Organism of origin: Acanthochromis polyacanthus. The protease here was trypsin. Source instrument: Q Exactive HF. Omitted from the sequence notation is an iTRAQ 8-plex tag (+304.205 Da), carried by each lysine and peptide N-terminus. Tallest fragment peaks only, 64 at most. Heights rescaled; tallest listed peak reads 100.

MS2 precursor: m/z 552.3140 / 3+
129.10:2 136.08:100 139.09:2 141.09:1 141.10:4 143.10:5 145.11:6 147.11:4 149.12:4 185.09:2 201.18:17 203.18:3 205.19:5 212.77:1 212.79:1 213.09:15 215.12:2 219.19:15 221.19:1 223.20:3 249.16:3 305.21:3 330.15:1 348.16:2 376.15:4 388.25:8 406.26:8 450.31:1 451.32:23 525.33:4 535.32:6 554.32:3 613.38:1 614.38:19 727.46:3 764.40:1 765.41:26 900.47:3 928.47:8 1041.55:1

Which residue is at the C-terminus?
K, lysine.

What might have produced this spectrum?
#1 TFPDYLYK	near certain

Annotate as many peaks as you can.
- y1, 451.32
- y2, 614.38
- y3, 727.46
- b1, 406.26
- b4, 765.41
- b5, 928.47
- b6, 1041.55
- b2-18, 535.32
- a2, 525.33
- a5, 900.47
- int PD-28, 185.09
- int PD, 213.09
- int PDY, 376.15
- Imm-Y, 136.08
- whole tag, 305.21

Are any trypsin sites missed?
No site was missed.

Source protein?
Dihydropyrimidinase like 5a (A0A3Q1FEZ1), residues 474 to 481; number of other genes with the same peptide: 3.

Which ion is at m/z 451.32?
Peak m/z 451.32 -> y1: the last residue (K), charge 1+.

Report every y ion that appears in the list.
y1, y2 and y3.